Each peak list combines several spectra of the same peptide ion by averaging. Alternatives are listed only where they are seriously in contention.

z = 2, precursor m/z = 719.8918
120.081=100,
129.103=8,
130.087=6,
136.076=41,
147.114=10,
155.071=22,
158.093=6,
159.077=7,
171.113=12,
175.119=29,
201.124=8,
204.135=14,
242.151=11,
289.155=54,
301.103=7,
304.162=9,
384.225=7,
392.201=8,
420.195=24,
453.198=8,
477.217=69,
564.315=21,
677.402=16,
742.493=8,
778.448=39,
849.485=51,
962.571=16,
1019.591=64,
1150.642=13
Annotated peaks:
120.081  imm F
158.093  y1-NH3+
171.113  int(GL)
175.119  y1+
242.151  int(GLA)
289.155  b2+
304.162  y2+
392.201  a3+
420.195  b3+
477.217  b4+
564.315  y4+
677.402  y5+
778.448  y6+
849.485  y7+
962.571  y8+
1019.591  y9+
1150.642  y10+
Sequence: (fo)-IFMGLATIFLER
Estimated confidence: 0.99
Formula: C68H107N15O17S | Cleavages seen: 9 of 11 | Species: Escherichia coli | Residues whose order the peaks leave open: I1-F2, F9-L10

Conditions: The specimen is from Escherichia coli. Fragmentation mode: HCD.